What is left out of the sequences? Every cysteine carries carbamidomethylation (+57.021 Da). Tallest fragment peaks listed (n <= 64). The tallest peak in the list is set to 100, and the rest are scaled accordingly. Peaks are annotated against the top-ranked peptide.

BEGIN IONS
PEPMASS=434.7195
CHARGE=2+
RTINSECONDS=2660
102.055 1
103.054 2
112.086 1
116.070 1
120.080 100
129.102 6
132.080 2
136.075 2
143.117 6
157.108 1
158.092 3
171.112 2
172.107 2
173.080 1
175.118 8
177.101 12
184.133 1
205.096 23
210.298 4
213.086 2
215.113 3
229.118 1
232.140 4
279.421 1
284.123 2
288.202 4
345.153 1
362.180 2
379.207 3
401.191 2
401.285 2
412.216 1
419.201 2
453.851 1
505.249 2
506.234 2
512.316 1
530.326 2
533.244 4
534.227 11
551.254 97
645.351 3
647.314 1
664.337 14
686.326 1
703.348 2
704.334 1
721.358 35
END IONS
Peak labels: imm. F = 120.080 | y(5) = 551.254 | y(7) = 721.358 | b(2) = 205.096 | y(6) = 664.337 | a(2) = 177.101 | y(5)-NH3 = 534.227 | y(1) = 175.118 | internal-GI-CO = 143.117 | y(2) = 232.140 | y(1)-NH3 = 158.092 | y(3) = 379.207 | y(2)-NH3 = 215.113 | y(4)-NH3 = 419.201 | y(3)-NH3 = 362.180 | internal-GI = 171.112 | y(6)-NH3 = 647.314 | internal-IN(deam) = 229.118 | y(7)-NH3 = 704.334 | y(1)-H2O = 157.108 | imm. R-NH3 = 112.086
Proposed sequence: FGIN(deam)GFGR
Confidence: very likely
Theoretical neutral mass: 867.4239 Da; Backbone bonds with an ion: 6 of 7; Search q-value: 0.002; Protein match: Glyceraldehyde-3-phosphate dehydrogenase (LOC116300146, A0A6P8I9T7); Order taken from the database: N4-G5

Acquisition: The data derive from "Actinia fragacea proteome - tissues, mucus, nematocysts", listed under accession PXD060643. The sample analysed here came from Actinia fragacea. Recorded for this sample: extract: SDT buffer protein extract, trypsin digest. Enzyme: trypsin. The data come from Q Exactive HF.